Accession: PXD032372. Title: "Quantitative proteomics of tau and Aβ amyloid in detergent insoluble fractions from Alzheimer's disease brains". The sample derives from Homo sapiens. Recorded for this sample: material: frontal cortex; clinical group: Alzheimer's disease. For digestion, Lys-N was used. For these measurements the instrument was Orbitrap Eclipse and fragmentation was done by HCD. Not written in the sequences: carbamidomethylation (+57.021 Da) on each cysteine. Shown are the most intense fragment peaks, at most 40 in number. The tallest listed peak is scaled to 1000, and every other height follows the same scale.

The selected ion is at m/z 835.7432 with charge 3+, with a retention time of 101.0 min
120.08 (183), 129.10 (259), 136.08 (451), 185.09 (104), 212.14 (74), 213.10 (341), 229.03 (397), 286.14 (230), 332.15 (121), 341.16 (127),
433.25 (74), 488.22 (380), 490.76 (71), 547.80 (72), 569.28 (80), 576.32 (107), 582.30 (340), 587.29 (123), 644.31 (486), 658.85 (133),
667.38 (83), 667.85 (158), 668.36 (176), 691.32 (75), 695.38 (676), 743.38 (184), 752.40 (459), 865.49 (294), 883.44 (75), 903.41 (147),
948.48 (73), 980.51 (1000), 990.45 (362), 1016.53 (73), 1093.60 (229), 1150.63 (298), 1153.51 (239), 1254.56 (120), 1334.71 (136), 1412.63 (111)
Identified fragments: 213.10: y2, 341.16: y3, 488.22: y4, 587.29: y5, 644.31: y6, 743.38: y7, 903.41: y8, 990.45: y9, 1153.51: y10, 1254.56: y11, 1412.63: y13, 582.30: b6, 695.38: b7, 752.40: b8, 865.49: b9, 433.25: b9(2+), 980.51: b10, 490.76: b10(2+), 1093.60: b11, 1150.63: b12, 1334.71: b14-H2O, 667.85: b14-H2O(2+), 286.14: internal GID, 120.08: imm(F), 136.08: imm(Y)
Top candidate: [Acetyl]-SARGPAIGIDLGTTYSCVGVFQHG (0.99)
Mods: acetylation on the N-terminus; Elemental formula: C109H169N31O35S; Calculated monoisotopic mass: 2504.2118 Da; Precursor error: -1.6 ppm; Bonds covered: 17 of 23; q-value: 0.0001; Protein match: Heat shock-related 70 kDa protein 2 (HSPA2, P54652); Protein's organism: Homo sapiens; Residues whose order the peaks leave open: S1-A6, H23-G24